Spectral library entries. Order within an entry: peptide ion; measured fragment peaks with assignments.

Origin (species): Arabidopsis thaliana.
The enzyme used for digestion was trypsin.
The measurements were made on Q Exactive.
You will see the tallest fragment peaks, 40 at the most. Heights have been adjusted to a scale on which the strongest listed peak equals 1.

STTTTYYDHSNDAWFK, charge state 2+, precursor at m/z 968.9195
1. '147.113' '0.32' <y1>
2. '159.091' '0.35' <immonium W>
3. '171.076' '0.11' <b2-H2O>
4. '185.091' '0.26'
5. '189.086' '0.14' <b2>
6. '226.100' '0.12'
7. '233.163' '0.11'
8. '254.112' '0.15'
9. '272.121' '0.34' <b3-H2O>
10. '276.169' '0.13' <y2-H2O>
11. '294.181' '0.82' <y2>
12. '373.172' '0.19' <b4-H2O>
13. '438.196' '0.17'
14. '456.207' '0.19'
15. '474.218' '0.29' <b5-H2O>
16. '480.258' '0.20' <y3>
17. '551.299' '0.44' <y4>
18. '601.258' '0.13'
19. '619.268' '0.20'
20. '711.276' '0.11'
21. '723.306' '0.41' <y11^2>
22. '762.368' '0.38'
23. '774.331' '0.33'
24. '816.396' '0.12'
25. '816.901' '0.18'
26. '824.354' '0.56' <y13^2>
27. '867.395' '0.47' <y7>
28. '875.374' '0.44'
29. '936.935' '0.16'
30. '951.402' '0.33'
31. '959.911' '1.00' <prec-H2O^2>
32. '1004.451' '0.64' <y8>
33. '1119.471' '0.65' <y9>
34. '1282.543' '0.99' <y10>
35. '1315.666' '0.18'
36. '1386.536' '0.35' <b12>
37. '1445.601' '0.84' <y11>
38. '1457.575' '0.65' <b13>
39. '1546.664' '0.53' <y12>
40. '1643.645' '0.66' <b14>
How sure: 0.99

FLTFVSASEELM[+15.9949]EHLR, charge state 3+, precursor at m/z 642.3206
1. '159.090' '0.19'
2. '175.119' '0.24' <y1>
3. '221.128' '0.62' <internal-TF-CO>
4. '230.077' '0.21'
5. '233.165' '1.00' <a2>
6. '249.123' '0.46' <internal-TF>
7. '261.162' '0.37' <b2>
8. '266.113' '0.30'
9. '288.202' '0.20' <y2>
10. '351.202' '0.21'
11. '425.260' '0.19' <y3>
12. '480.259' '0.26'
13. '498.340' '0.19'
14. '554.307' '0.20' <y4>
15. '572.826' '0.36'
16. '580.272' '0.35' <y9^2>
17. '593.343' '0.30'
18. '615.792' '0.24' <y10^2>
19. '627.304' '0.24' <y11-CH4SO^2>
20. '637.332' '0.22'
21. '659.307' '0.69' <y11^2>
22. '677.347' '0.21'
23. '692.342' '0.47'
24. '701.345' '0.40' <y5>
25. '706.423' '0.27'
26. '708.842' '0.53' <y12^2>
27. '758.421' '0.22'
28. '765.375' '0.53'
29. '777.460' '0.52'
30. '783.420' '0.20'
31. '806.398' '0.21'
32. '814.425' '0.29' <y6>
33. '821.917' '0.29'
34. '832.899' '0.43' <y14^2>
35. '943.463' '0.30' <y7>
36. '1095.545' '0.28' <y9-CH4SO>
37. '1159.536' '0.46' <y9>
38. '1230.581' '0.20' <y10>
39. '1253.612' '0.33' <y11-CH4SO>
40. '1317.603' '0.61' <y11>
How sure: 0.99

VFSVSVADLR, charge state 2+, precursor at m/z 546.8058
1. '147.112' '0.02'
2. '159.104' '0.10'
3. '164.814' '0.03'
4. '171.149' '0.04'
5. '175.119' '0.06' <y1>
6. '183.148' '0.06'
7. '185.165' '0.03'
8. '187.107' '0.03' <internal-SV>
9. '197.128' '0.05'
10. '201.123' '0.03'
11. '211.144' '0.04'
12. '215.139' '0.19'
13. '219.149' '0.38' <a2>
14. '235.108' '0.03' <internal-FS>
15. '243.134' '0.10'
16. '247.125' '0.35'
17. '272.176' '0.03'
18. '288.202' '0.40' <y2>
19. '316.164' '0.18' <b3-H2O>
20. '317.217' '0.02'
21. '334.173' '0.08' <b3>
22. '374.240' '0.05'
23. '414.731' '0.05' <y8-H2O^2>
24. '474.267' '0.09' <y4>
25. '488.268' '0.03' <y9-H2O^2>
26. '521.311' '0.04'
27. '570.301' '0.07'
28. '573.335' '0.10' <y5>
29. '608.338' '0.18'
30. '660.366' '0.59' <y6>
31. '719.370' '0.05'
32. '737.384' '0.20'
33. '759.434' '0.20' <y7>
34. '828.465' '0.02'
35. '846.466' '1.00' <y8>
36. '850.461' '0.19'
37. '856.443' '0.03'
38. '879.469' '0.02'
39. '929.447' '0.03'
40. '993.535' '0.13' <y9>
How sure: 0.99

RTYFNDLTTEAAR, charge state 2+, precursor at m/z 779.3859
1. '157.105' '0.04'
2. '158.089' '0.03' <y1-NH3>
3. '175.118' '0.13' <y1>
4. '194.904' '0.04'
5. '213.139' '0.03'
6. '229.127' '0.04' <y2-NH3>
7. '241.128' '0.02' <b2-NH3>
8. '300.165' '0.03' <y3-NH3>
9. '317.192' '0.14' <y3>
10. '421.212' '0.02' <b3>
11. '538.761' '0.03'
12. '547.280' '0.02' <y5>
13. '612.287' '0.03' <b10-H2O^2>
14. '645.287' '0.05'
15. '663.297' '0.03'
16. '693.320' '0.02'
17. '702.329' '0.04'
18. '725.374' '0.02'
19. '731.333' '0.04'
20. '748.360' '0.08'
21. '751.333' '0.02'
22. '757.371' '0.31'
23. '761.414' '0.32' <y7>
24. '770.872' '1.00' <prec-NH3^2>
25. '797.354' '0.34' <b6>
26. '876.436' '0.03' <y8>
27. '909.437' '0.05'
28. '945.425' '0.03'
29. '990.485' '0.04' <y9>
30. '1011.483' '0.04' <b8>
31. '1094.511' '0.02' <b9-H2O>
32. '1112.523' '0.06' <b9>
33. '1137.556' '0.02' <y10>
34. '1213.579' '0.02' <a10>
35. '1241.582' '0.17' <b10>
36. '1290.556' '0.04'
37. '1300.617' '0.06' <y11>
38. '1312.615' '0.04' <b11>
39. '1383.647' '0.10' <b12>
40. '1401.660' '0.14' <y12>
How sure: 0.99